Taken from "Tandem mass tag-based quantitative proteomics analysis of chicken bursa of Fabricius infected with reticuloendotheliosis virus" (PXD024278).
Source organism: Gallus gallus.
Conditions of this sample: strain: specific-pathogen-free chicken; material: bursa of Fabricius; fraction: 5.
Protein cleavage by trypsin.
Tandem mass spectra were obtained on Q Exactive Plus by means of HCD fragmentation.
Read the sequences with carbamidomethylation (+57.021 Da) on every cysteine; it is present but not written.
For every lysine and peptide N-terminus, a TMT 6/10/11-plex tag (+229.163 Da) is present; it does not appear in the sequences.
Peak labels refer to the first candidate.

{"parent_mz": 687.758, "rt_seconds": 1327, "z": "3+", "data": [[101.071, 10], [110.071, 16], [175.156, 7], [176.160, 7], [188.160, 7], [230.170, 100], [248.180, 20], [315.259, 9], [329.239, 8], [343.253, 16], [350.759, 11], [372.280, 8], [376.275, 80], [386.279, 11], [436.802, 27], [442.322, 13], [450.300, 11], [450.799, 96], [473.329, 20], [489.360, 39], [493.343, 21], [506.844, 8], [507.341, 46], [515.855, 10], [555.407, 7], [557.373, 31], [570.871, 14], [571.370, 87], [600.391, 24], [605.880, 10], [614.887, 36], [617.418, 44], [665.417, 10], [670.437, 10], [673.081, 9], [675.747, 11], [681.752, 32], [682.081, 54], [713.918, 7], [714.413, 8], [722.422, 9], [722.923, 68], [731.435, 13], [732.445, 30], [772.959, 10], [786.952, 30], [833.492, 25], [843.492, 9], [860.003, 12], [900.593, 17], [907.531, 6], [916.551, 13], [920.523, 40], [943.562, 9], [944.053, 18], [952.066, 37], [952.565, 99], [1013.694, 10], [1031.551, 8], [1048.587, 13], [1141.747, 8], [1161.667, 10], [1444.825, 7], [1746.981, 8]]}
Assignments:
ion	m/z
y1	376.275
y2	489.360
y3	617.418
y4	732.445
y5	833.492
y6	920.523
y7	1048.587
y8	1161.667
y11++	860.003
b1	343.253
b2++	350.759
b3++	386.279
b4	900.593
b4++	450.799
b5++	507.341
b6++	571.370
b7++	614.887
b8++	665.417
b9++	722.923
b10++	786.952
b11++	843.492
y3-NH3	600.391
y7-NH3	1031.551
b7-H2O++	605.880
b9-H2O++	713.918
b9-NH3++	714.413
a1	315.259
p-H2O+++	681.752
p-NH3+++	682.081
Imm-Q	101.071
intact tag	230.170
Assignment: LKAELQSTDQLK (0.99)
Modifications: only the fixed ones
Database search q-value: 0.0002
Order not fixed by the main ion series: none